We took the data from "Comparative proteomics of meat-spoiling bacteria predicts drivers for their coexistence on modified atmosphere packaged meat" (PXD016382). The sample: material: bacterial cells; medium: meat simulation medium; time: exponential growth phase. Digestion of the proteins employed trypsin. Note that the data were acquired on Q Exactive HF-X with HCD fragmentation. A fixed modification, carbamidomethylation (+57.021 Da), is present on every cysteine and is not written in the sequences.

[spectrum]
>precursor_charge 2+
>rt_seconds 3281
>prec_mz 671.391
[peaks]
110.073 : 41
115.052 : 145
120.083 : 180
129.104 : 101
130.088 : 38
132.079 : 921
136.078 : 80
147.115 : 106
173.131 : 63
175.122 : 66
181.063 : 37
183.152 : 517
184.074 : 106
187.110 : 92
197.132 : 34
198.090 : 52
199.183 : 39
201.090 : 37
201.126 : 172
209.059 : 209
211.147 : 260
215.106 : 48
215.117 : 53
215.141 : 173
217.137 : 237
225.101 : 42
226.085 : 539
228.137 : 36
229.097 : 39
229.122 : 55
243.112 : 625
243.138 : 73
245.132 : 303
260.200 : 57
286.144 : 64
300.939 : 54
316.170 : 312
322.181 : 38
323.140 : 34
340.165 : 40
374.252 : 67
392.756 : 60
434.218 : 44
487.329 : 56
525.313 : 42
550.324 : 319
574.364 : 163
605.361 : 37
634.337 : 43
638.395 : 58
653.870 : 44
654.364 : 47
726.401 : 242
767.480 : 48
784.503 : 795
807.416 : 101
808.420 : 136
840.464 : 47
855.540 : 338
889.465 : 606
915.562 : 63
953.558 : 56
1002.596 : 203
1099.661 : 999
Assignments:
ion	m/z
y1	147.115
y2	260.200
y4	487.329
y5	574.364
y7	784.503
y7^2	392.756
y8	855.540
y9	1002.596
y10	1099.661
b2	243.112
b3	340.165
y1-H2O	129.104
y1-NH3	130.088
y7-NH3	767.480
y11-H2O^2	605.361
b2-H2O	225.101
b2-NH3	226.085
b3-NH3	323.140
a2	215.117
internal IS-CO	173.131
internal PI-CO	183.152
internal IS	201.126
internal PI	211.147
internal PF-CO	217.137
internal LN	228.137
internal PF	245.132
internal PFA	316.170
internal PISLN	525.313
internal PISLNL	638.395
F immonium	120.083
Sequence: NQPFAPISLNLK (secure)
Mods: none | Calculated monoisotopic mass: 1340.7452 Da | Explained intensity: 61% | Cleavages seen: 8 of 11 | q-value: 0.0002 | From protein: Mevalonate kinase (mvk, A0AAW9K5N4) | Location: 166-177 | Order taken from the database: N1-Q2, P6-I7, L9-N10